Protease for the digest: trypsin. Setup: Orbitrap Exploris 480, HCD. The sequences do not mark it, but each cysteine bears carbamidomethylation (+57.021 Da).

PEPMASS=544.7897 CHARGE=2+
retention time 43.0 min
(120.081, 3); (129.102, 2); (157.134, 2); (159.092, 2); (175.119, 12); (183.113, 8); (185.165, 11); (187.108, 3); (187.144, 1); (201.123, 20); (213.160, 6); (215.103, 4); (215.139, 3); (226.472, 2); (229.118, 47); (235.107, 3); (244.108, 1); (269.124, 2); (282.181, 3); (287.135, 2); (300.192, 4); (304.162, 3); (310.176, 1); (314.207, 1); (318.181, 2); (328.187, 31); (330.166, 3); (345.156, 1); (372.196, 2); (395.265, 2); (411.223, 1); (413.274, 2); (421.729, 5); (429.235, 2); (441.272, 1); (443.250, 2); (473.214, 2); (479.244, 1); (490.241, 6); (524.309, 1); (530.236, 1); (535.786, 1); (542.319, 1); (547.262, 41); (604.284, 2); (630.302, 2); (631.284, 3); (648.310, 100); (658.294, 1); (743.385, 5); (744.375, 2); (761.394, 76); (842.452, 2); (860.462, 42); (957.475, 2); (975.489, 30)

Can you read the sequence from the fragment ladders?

The 2+ precursor ion, m/z 544.7897, has neutral mass 1087.565 Da.

y ladder, starting at 19.018 for water plus a proton, read from the C-terminus:
y1 175.119: +156.101 = R
y2 304.162: +129.043 = E
y3 490.241: +186.079 = W
y4 547.262: +57.021 = G
y5 648.310: +101.048 = T
y6 761.394: +113.084 = L/I
y7 860.462: +99.068 = V
y8 975.489: +115.027 = D
From the final y ion to the whole peptide (MH+): 113.08 = L/I

With a proton (1.007) as the starting point, the b ladder from the N-terminus reads:
b2 229.118: +228.111 = a gap that fits D + L/I, or E + V, or M + P (order open)
b3 328.187: +99.069 = V
b4 441.272: +113.085 = L/I
b5 542.319: +101.047 = T

The peptide assignment is LDVLTGWER, for which the calculated mass is 1087.566 Da. Telling L from I takes more than these masses.

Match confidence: almost certain
Ions assigned: y1+ = 175.119 | y2+ = 304.162 | y3+ = 490.241 | y4+ = 547.262 | y5+ = 648.310 | y6+ = 761.394 | y7+ = 860.462 | y8+ = 975.489 | b2+ = 229.118 | b3+ = 328.187 | b4+ = 441.272 | b5+ = 542.319 | y2-NH3+ = 287.135 | y3-NH3+ = 473.214 | y4-NH3+ = 530.236 | y5-H2O+ = 630.302 | y5-NH3+ = 631.284 | y6-H2O+ = 743.385 | y6-H2O++ = 372.196 | y7-H2O+ = 842.452 | y7-H2O++ = 421.729 | y8-H2O+ = 957.475 | y8-H2O++ = 479.244 | b3-H2O+ = 310.176 | b5-H2O+ = 524.309 | a2+ = 201.123 | a3+ = 300.192 | a4+ = 413.274 | precursor-H2O++ = 535.786 | VL-CO internal = 185.165 | DV-CO internal = 187.108 | LT-CO internal = 187.144 | VL internal = 213.160 | DV internal = 215.103 | LT internal = 215.139 | GW internal = 244.108 | VLT internal = 314.207 | TGW internal = 345.156 | DVLT internal = 429.235 | W immonium = 159.092